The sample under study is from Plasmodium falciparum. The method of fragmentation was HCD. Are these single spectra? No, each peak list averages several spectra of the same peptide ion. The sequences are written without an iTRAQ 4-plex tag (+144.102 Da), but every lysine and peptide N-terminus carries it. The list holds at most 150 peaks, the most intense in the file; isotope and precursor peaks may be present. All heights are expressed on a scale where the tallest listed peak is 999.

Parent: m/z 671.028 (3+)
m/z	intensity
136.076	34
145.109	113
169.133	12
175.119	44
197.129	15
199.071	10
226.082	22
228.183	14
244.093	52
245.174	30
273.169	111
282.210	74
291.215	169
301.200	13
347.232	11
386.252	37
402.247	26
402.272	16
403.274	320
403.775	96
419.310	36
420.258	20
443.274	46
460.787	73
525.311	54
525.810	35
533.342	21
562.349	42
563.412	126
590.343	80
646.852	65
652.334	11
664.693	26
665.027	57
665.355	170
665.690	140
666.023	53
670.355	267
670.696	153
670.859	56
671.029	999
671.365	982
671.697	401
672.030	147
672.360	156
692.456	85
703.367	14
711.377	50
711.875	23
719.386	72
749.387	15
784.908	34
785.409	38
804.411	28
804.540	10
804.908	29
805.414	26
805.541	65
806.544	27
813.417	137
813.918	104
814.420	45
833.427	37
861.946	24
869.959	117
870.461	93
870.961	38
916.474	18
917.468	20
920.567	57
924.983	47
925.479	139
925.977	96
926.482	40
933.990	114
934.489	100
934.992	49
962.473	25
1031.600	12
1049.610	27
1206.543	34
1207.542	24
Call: QIGFENEEDIEKK - firm, 99%
Modifications: only the fixed ones; Calculated monoisotopic mass: 2010.0635 Da; Bond coverage: 12 of 12
Assigned peaks:
145.109 → cleaved tag
226.082 → EN-H2O internal
244.093 → EN internal
245.174 → a1
273.169 → b1
282.210 → y2++
291.215 → y1
386.252 → b2
402.247 → EK internal
403.274 → y4++
403.775 → y4++ M+1
443.274 → b3
460.787 → y5++
525.311 → y6++
525.810 → y6++ M+1
562.349 → a4
563.412 → y2
590.343 → b4
646.852 → y8++
665.027 → p-H2O+++
665.355 → p-NH3+++
665.690 → p-NH3+++ M+1
666.023 → p-NH3+++ M+2
671.029 → p+++
671.365 → p+++ M+1
671.697 → p+++ M+2
672.030 → p+++ M+3
692.456 → y3
711.377 → y9++
711.875 → y9++ M+1
719.386 → b5
784.908 → y10++
785.409 → y10++ M+1
804.411 → y11-H2O++
804.908 → y11-H2O++ M+1
805.414 → y11-H2O++ M+2
805.541 → y4
806.544 → y4 M+1
813.417 → y11++
813.918 → y11++ M+1
814.420 → y11++ M+2
833.427 → b6
869.959 → y12++
870.461 → y12++ M+1
870.961 → y12++ M+2
920.567 → y5
934.489 → a7
962.473 → b7
1031.600 → y6-H2O
1049.610 → y6
1206.543 → b9
1207.542 → b9 M+1